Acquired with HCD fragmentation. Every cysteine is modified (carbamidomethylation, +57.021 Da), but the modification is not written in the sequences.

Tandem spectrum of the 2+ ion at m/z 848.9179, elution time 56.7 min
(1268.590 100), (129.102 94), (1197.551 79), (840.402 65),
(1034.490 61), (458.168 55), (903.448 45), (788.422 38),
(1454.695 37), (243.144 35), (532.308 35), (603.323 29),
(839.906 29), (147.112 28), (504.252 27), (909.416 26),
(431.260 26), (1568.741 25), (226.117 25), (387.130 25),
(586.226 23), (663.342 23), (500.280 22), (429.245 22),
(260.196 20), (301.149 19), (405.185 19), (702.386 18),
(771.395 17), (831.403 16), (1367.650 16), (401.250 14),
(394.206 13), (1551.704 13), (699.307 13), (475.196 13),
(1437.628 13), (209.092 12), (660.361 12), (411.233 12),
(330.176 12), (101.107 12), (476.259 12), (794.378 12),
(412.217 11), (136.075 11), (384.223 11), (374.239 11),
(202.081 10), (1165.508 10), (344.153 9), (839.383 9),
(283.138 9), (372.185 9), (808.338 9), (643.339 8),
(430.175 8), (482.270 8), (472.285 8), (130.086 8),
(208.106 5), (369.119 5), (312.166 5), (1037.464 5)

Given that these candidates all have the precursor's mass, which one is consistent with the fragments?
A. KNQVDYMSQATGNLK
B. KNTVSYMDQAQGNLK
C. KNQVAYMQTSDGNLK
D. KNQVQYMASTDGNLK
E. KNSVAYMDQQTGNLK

Answer: E

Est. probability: 99%
Peak identities:
y_1 +K	147.112
y_2 +L	260.196
y_3 +N	374.239
y_4 +G	431.260
y_5 +T	532.308
y_6 +Q	660.361
y_7 +Q	788.422
y_8 +D	903.448
y_9 +M	1034.490
y_10 +Y	1197.551
y_11 +A	1268.590
y_12 +V	1367.650
y_13 +S	1454.695
y_14 +N	1568.741
b_2 +KN	243.144
b_3 +S	330.176
b_4 +V	429.245
b_5 +A	500.280
b_6 +Y	663.342
b_7 +M	794.378
b_8 +D	909.416
b_9 +Q	1037.464
b_13	1437.628
y_1-H2O	129.102
y_1-NH3	130.086
y_6-NH3	643.339
y_7-NH3	771.395
y_14-NH3	1551.704
b_2-NH3	226.117
b_3-H2O	312.166
b_4-H2O	411.233
b_4-NH3	412.217
b_5-H2O	482.270
a_1	101.107
a_4	401.250
a_5	472.285
parent-H2O++	839.906
parent-NH3++	840.402
internal NS	202.081
internal NSV-H2O	283.138
internal NSV	301.149
internal NSVA	372.185
imm Y	136.075